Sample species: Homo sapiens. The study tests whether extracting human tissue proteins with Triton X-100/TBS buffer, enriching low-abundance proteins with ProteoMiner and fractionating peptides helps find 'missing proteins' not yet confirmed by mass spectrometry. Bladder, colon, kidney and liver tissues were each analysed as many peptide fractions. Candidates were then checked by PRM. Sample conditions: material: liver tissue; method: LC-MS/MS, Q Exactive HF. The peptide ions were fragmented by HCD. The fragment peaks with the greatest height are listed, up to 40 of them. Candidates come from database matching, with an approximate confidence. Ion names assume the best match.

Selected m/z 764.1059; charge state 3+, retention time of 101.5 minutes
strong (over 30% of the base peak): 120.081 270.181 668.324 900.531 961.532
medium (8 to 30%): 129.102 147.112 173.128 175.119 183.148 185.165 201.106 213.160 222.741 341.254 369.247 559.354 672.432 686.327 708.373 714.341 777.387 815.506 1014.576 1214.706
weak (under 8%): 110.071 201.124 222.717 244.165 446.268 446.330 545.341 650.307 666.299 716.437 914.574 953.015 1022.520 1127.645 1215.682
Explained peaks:
b3: 270.181
y8: 900.531
y18^2: 961.532
b2: 213.160
a2: 185.165
y9: 1014.576
y11: 1214.706
a4: 341.254
y1: 175.119
y6: 672.432
y5: 559.354
b4: 369.247
internal-LS-28: 173.128
y4: 446.268
b6-18: 545.341
internal-LS: 201.124
y10: 1127.645
y18-17^2: 953.015
Sequence: IVGVPPASQNLSINPMLLLTGR
ID confidence: 99%
Other candidates: none
PTMs: none
Molecular formula: C102H176N28O29S
Precursor error: +3.5 ppm
Bonds covered: 11 of 21
Protein match: All-trans-retinol dehydrogenase [NAD(+)] ADH1B (ADH1B, P00325)
Protein positions: 292-313
Precursor neutral mass: 2289.296 Da
Order taken from the database: I1-V2, P5-L11, P15-M16, L19-G21